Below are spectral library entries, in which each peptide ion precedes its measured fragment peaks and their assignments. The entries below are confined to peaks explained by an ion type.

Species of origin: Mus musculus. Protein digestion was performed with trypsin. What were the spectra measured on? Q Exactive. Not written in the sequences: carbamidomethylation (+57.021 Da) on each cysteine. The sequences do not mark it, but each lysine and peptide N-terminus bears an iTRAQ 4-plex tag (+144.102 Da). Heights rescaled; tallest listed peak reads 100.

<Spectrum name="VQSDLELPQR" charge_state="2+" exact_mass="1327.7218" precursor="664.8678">
<msms>
<pt mz="145.11" intensity="100" annotation="tag ion"/>
<pt mz="175.12" intensity="34" annotation="y1+"/>
<pt mz="216.18" intensity="25" annotation="a1+"/>
<pt mz="244.18" intensity="30" annotation="b1+"/>
<pt mz="383.20" intensity="25" annotation="y3-NH3+"/>
<pt mz="400.23" intensity="17" annotation="y3+"/>
<pt mz="513.31" intensity="20" annotation="y4+"/>
<pt mz="574.29" intensity="20" annotation="b4+"/>
<pt mz="755.44" intensity="33" annotation="y6+"/>
<pt mz="816.42" intensity="15" annotation="b6+"/>
<pt mz="853.44" intensity="21" annotation="y7-NH3+"/>
<pt mz="957.50" intensity="17" annotation="y8+"/>
<pt mz="1068.54" intensity="10" annotation="y9-NH3+"/>
<pt mz="1085.56" intensity="27" annotation="y9+"/>
</msms>
</Spectrum>
Assignment confidence: 0.99

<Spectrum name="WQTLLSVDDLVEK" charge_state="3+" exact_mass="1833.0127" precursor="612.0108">
<msms>
<pt mz="145.11" intensity="29" annotation="tag ion"/>
<pt mz="159.09" intensity="17" annotation="immonium W"/>
<pt mz="159.11" intensity="20" annotation="int SV-CO"/>
<pt mz="187.11" intensity="15" annotation="int SV"/>
<pt mz="201.12" intensity="15" annotation="int LS"/>
<pt mz="291.21" intensity="100" annotation="y1+"/>
<pt mz="331.19" intensity="12" annotation="b1+"/>
<pt mz="402.25" intensity="49" annotation="y2-H2O+"/>
<pt mz="420.26" intensity="78" annotation="y2+"/>
<pt mz="459.25" intensity="18" annotation="b2+"/>
<pt mz="519.33" intensity="72" annotation="y3+"/>
<pt mz="542.28" intensity="33" annotation="b3-H2O+"/>
<pt mz="560.29" intensity="45" annotation="b3+"/>
<pt mz="629.35" intensity="14" annotation="y10-NH3++"/>
<pt mz="632.41" intensity="14" annotation="y4+"/>
<pt mz="645.39" intensity="10" annotation="a4+"/>
<pt mz="655.37" intensity="30" annotation="b4-H2O+"/>
<pt mz="673.38" intensity="53" annotation="b4+"/>
<pt mz="747.44" intensity="12" annotation="y5+"/>
<pt mz="786.46" intensity="33" annotation="b5+"/>
<pt mz="855.49" intensity="29" annotation="b6-H2O+"/>
<pt mz="862.47" intensity="20" annotation="y6+"/>
</msms>
</Spectrum>
Assignment confidence: 0.99

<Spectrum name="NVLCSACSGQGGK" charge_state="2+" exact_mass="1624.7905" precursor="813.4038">
<msms>
<pt mz="145.11" intensity="44" annotation="tag ion"/>
<pt mz="231.16" intensity="14" annotation="a1+"/>
<pt mz="259.15" intensity="100" annotation="b1+"/>
<pt mz="291.21" intensity="68" annotation="y1+"/>
<pt mz="319.11" intensity="9" annotation="int CSA"/>
<pt mz="330.23" intensity="34" annotation="a2+"/>
<pt mz="348.24" intensity="31" annotation="y2+"/>
<pt mz="358.22" intensity="84" annotation="b2+"/>
<pt mz="405.26" intensity="66" annotation="y3+"/>
<pt mz="443.31" intensity="18" annotation="a3+"/>
<pt mz="471.30" intensity="38" annotation="b3+"/>
<pt mz="516.29" intensity="20" annotation="y4-NH3+"/>
<pt mz="533.32" intensity="7" annotation="y4+"/>
<pt mz="590.34" intensity="32" annotation="y5+"/>
<pt mz="631.34" intensity="11" annotation="b4+"/>
<pt mz="677.37" intensity="36" annotation="y6+"/>
<pt mz="820.38" intensity="7" annotation="y7-NH3+"/>
<pt mz="837.40" intensity="34" annotation="y7+"/>
<pt mz="908.44" intensity="18" annotation="y8+"/>
<pt mz="995.47" intensity="28" annotation="y9+"/>
<pt mz="1155.50" intensity="31" annotation="y10+"/>
<pt mz="1268.59" intensity="18" annotation="y11+"/>
</msms>
</Spectrum>
Assignment confidence: 0.99

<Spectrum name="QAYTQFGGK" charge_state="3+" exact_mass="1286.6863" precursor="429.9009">
<msms>
<pt mz="101.07" intensity="15" annotation="immonium Q"/>
<pt mz="120.08" intensity="81" annotation="immonium F"/>
<pt mz="136.08" intensity="38" annotation="immonium Y"/>
<pt mz="145.11" intensity="40" annotation="tag ion"/>
<pt mz="273.17" intensity="29" annotation="b1+"/>
<pt mz="291.21" intensity="65" annotation="y1+"/>
<pt mz="344.20" intensity="41" annotation="b2+"/>
<pt mz="348.24" intensity="36" annotation="y2+"/>
<pt mz="405.26" intensity="100" annotation="y3+"/>
<pt mz="479.27" intensity="23" annotation="a3+"/>
<pt mz="507.27" intensity="34" annotation="b3+"/>
<pt mz="552.33" intensity="50" annotation="y4+"/>
<pt mz="590.31" intensity="33" annotation="b4-H2O+"/>
<pt mz="663.36" intensity="9" annotation="y5-NH3+"/>
</msms>
</Spectrum>
Assignment confidence: 0.99